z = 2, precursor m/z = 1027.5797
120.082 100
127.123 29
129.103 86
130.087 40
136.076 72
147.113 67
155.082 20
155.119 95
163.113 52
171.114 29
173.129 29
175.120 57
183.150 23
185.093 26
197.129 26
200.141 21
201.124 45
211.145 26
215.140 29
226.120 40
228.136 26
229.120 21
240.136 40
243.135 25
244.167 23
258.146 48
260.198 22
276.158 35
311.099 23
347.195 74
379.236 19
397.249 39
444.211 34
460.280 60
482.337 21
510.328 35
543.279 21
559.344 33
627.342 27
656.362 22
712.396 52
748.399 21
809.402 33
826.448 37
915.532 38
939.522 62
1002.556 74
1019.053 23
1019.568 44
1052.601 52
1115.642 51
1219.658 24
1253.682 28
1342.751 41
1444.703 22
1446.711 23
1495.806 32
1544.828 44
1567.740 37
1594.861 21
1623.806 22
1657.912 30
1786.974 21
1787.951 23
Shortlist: {"[+26.0157]-KLELSDNIISGGLEVLAEK": 0.80}
Measured neutral mass: 2053.145 Da
Peak assignments:
127.123: a1
129.103: y1-H2O
130.087: y1-NH3
147.113: y1
155.119: b1
171.114: internal GL
173.129: internal LS-CO
200.141: internal NI-CO
201.124: internal LS
215.140: internal LE-CO
228.136: internal NI
229.120: internal EV
243.135: internal LE
258.146: y2-H2O
276.158: y2
347.195: y3
379.236: b3-H2O
397.249: b3
460.280: y4
482.337: a4
510.328: b4
559.344: y5
627.342: b12^2
712.396: b6
748.399: b14^2
809.402: b7-NH3
826.448: b7
915.532: y9
939.522: b8
1002.556: y10
1019.053: p-NH3^2
1052.601: b9
1115.642: y11
1253.682: b12
1342.751: y13
1495.806: b14
1544.828: y15
1594.861: b15
1657.912: y16
1786.974: y17

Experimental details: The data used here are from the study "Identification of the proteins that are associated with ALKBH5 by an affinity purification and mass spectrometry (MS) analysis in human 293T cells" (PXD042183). The sample was prepared from Homo sapiens. Experimental condition: strain: HEK293T; material: nuclear extract; genotype: overexpression of HA-tagged ALKBH5; treatment: anti-HA affinity purification (bait HA-ALKBH5); medium: DMEM with 10% fetal bovine serum; extract: anti-HA immunoprecipitate, in-gel. Protease: trypsin. The spectra come from Q Exactive, and fragmentation was by HCD.